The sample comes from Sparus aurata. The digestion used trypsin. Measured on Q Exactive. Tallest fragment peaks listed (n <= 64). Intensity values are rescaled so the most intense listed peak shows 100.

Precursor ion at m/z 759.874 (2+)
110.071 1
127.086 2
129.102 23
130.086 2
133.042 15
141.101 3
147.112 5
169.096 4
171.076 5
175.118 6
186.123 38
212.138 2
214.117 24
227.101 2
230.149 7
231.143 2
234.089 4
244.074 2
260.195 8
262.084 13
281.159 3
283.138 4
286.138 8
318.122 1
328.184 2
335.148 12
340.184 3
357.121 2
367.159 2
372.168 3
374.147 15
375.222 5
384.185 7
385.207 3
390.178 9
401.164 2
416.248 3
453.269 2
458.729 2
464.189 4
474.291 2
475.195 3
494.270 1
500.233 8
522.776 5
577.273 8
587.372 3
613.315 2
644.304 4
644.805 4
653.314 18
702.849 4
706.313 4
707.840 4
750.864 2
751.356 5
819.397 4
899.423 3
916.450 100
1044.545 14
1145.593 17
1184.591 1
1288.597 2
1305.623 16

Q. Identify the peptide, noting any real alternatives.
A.
  NVC[+57.0215]TKPLEIEC[+57.0215]R (0.99)

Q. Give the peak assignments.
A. 133.042 = C(cam) immonium; 175.118 = y1; 186.123 = a2; 212.138 = internal TK-H2O; 214.117 = b2; 230.149 = internal TK; 234.089 = internal C[+57.0215]T-CO; 244.074 = internal C[+57.0215]T-H2O; 262.084 = internal C[+57.0215]T; 318.122 = y2-NH3; 335.148 = y2; 340.184 = internal PLE; 357.121 = b3-NH3; 372.168 = internal C[+57.0215]TK-H2O; 374.147 = b3; 390.178 = internal C[+57.0215]TK; 453.269 = internal PLEI; 458.729 = y7²⁺; 464.189 = y3; 475.195 = b4; 522.776 = y8²⁺; 577.273 = y4; 644.304 = y10-H2O²⁺; 644.805 = y10-NH3²⁺; 653.314 = y10²⁺; 702.849 = y11²⁺; 706.313 = y5; 750.864 = prec-H2O²⁺; 751.356 = prec-NH3²⁺; 819.397 = y6; 899.423 = y7-NH3; 916.450 = y7; 1044.545 = y8; 1145.593 = y9; 1184.591 = b10; 1288.597 = y10-NH3; 1305.623 = y10

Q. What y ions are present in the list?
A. y1, y2, y3, y4, y5, y6, y7, y8, y9, y10 and y11.

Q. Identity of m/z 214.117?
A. The ion at m/z 214.117 is b2, corresponding to the first 2 residues (NV), charge 1+.

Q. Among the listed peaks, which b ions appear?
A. b2, b3, b4 and b10.